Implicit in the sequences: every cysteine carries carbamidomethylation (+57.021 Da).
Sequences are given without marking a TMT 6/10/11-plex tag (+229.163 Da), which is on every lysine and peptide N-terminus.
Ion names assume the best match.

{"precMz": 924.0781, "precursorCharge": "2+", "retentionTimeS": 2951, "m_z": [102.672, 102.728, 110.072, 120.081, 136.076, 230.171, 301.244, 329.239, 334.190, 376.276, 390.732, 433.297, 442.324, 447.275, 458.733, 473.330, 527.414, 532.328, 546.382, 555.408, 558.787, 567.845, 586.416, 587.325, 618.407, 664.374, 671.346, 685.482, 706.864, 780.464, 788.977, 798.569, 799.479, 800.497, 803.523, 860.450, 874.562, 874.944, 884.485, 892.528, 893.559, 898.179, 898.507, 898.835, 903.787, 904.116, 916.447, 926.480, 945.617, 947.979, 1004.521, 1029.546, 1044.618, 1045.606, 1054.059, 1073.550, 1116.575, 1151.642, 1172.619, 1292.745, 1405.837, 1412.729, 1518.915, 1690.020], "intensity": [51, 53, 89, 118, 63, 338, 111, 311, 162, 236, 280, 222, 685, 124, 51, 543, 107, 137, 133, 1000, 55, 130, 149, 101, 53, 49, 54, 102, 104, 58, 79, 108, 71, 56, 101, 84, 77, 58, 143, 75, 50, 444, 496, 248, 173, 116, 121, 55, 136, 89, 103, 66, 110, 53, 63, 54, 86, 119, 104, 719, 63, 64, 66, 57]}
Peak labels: 376.276 (y1), 433.297 (y2), 546.382 (y3), 803.523 (y6), 874.562 (y7), 1292.745 (y11), 1405.837 (y12), 1518.915 (y13), 329.239 (b1), 442.324 (b2), 555.408 (b3), 301.244 (a1), 527.414 (a3), 136.076 (imm Y), 230.171 (intact tag)
Sequences that fit:
- VLIPSYAAGSIIGK	0.99
Elemental formula: C81[13C]8H149N17[15N]2O22
Theoretical neutral mass: 1846.1334 Da
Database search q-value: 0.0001
Residues the ladder does not order: P4-A7, G9-I11

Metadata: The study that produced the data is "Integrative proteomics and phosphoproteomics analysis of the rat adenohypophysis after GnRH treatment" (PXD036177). This one is from Rattus norvegicus. Sample conditions: material: adenohypophysis; multiplexed conditions: negative control and GnRH (gonadorelin) treated. Proteins were cut into peptides with trypsin. Acquisition details: instrument Q Exactive HF, fragmentation HCD.